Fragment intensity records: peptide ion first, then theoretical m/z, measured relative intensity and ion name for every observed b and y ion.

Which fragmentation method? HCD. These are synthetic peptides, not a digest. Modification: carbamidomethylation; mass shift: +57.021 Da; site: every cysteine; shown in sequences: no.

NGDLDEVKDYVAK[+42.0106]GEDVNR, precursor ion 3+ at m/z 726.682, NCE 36
172.0717 26 b2
175.1190 15 y1
287.0986 26 b3
289.1619 7 y2
388.2303 37 y3
400.1827 3 b4
430.2170 7 y7++
465.7356 1 y8++
503.2572 21 y4
515.2096 2 b5
632.2998 12 y5
644.2522 3 b6
689.3213 100 y6
718.3624 6 y12++
743.3206 5 b7
859.4268 37 y7
889.9314 2 y15++
930.4639 67 y8
986.4425 14 b9
1029.5323 17 y9
1149.5059 9 b10
1192.5957 12 y10
1248.5742 2 b11
1307.6227 18 y11
1319.6113 2 b12
1435.7175 6 y12

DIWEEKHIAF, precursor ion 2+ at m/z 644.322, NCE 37
166.0863 100 y1
229.1183 38 b2
237.1234 51 y2
350.2074 3 y3
415.1976 19 b3
437.2269 2 y7++
469.7220 13 b7++
487.2664 56 y4
526.2640 3 b8++
530.2665 8 y8++
544.2402 17 b4
615.3613 19 y5
673.2828 9 b5
744.4039 17 y6
801.3777 1 b6
873.4465 20 y7
938.4366 5 b7
1051.5208 3 b8
1059.5258 12 y8

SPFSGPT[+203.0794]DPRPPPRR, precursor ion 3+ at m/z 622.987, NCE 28
175.1190 9 y1
185.0921 6 b2
332.1605 4 b3
419.1925 2 b4
438.2697 100 y7++
476.2140 2 b5
622.3784 10 y5
696.3731 8 y10++
724.8839 10 y11++
768.3999 17 y12++
841.9341 10 y13++
875.5322 8 y7
992.4207 3 b8

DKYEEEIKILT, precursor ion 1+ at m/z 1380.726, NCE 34
233.1496 2 y2
244.1292 15 b2
407.1925 16 b3
474.3286 16 y4
536.2351 26 b4
587.4127 8 y5
665.2777 29 b5
716.4553 3 y6
794.3203 79 b6
845.4979 2 y7
907.4044 100 b7
974.5405 2 y8
1035.4993 57 b8
1137.6038 1 y9
1148.5834 82 b9
1261.6675 44 b10
1265.6987 2 y10

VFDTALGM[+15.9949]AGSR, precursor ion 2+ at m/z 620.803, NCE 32
175.1190 10 y1
247.1441 34 b2
262.1510 3 y2
319.1725 10 y3
354.1789 4 y7++
362.1711 23 b3
390.2096 13 y4
463.2187 10 b4
534.2559 7 b5
537.2449 10 y5
594.2664 100 y6
647.3399 2 b6
707.3505 76 y7
778.3876 40 y8
879.4353 37 y9
922.4339 5 b9
994.4622 77 y10
1141.5306 11 y11

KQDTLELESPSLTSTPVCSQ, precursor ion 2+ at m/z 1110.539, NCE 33
147.0764 16 y1
234.1084 15 y2
257.1608 2 b2
372.1878 4 b3
394.1391 54 y3
473.2354 2 b4
493.2075 3 y4
586.3195 7 b5
590.2603 100 y5
691.3079 13 y6
715.3621 13 b6
721.8723 3 b13++
828.4462 13 b7
879.3876 3 y8
957.4888 17 b8
992.4717 1 y9
1044.5208 18 b9
1141.5735 1 b10
1176.5565 6 y11
1228.6056 2 b11
1263.5885 1 y12
1341.6897 4 b12
1442.7373 2 b13
1630.8170 1 b15

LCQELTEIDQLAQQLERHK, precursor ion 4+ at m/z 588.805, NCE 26
274.1220 6 b2
402.1806 4 b3
440.2728 2 y3
455.9126 4 y11+++
469.7620 3 y7++
493.6073 9 y12+++
505.2805 25 y8++
531.2231 28 b4
561.8226 22 y9++
569.3154 1 y4
570.3041 9 y14+++
625.8518 28 y10++
644.3073 17 b5
683.3653 100 y11++
739.9073 60 y12++
745.3549 6 b6
747.0427 1 y18+++
804.4286 41 y13++
810.4581 2 y6
854.9525 22 y14++
874.3975 19 b7

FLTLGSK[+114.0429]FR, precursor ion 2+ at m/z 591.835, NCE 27
175.1190 3 y1
261.1598 37 b2
322.1874 6 y2
354.6930 2 y5++
362.2074 25 b3
411.2350 6 y6++
461.7589 26 y7++
475.2915 2 b4
518.3009 7 y8++
532.3130 2 b5
564.3253 6 y3
651.3573 17 y4
708.3787 99 y5
821.4628 41 y6
861.4828 1 b7
922.5105 100 y7
1035.5946 3 y8

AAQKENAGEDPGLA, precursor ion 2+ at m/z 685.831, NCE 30
143.0815 7 b2
203.1390 20 y2
260.1605 6 y3
271.1401 10 b3
357.2133 100 y4
399.2350 4 b4
450.2145 4 b9++
472.2402 17 y5
507.7280 15 b10++
528.2776 12 b5
556.2543 8 b11++
584.7651 18 b12++
641.3071 9 b13++
642.3206 13 b6
658.3043 2 y7
713.3577 22 b7
729.3414 3 y8
770.3792 4 b8
899.4218 21 b9
1014.4487 83 b10
1100.5219 4 y11
1168.5229 40 b12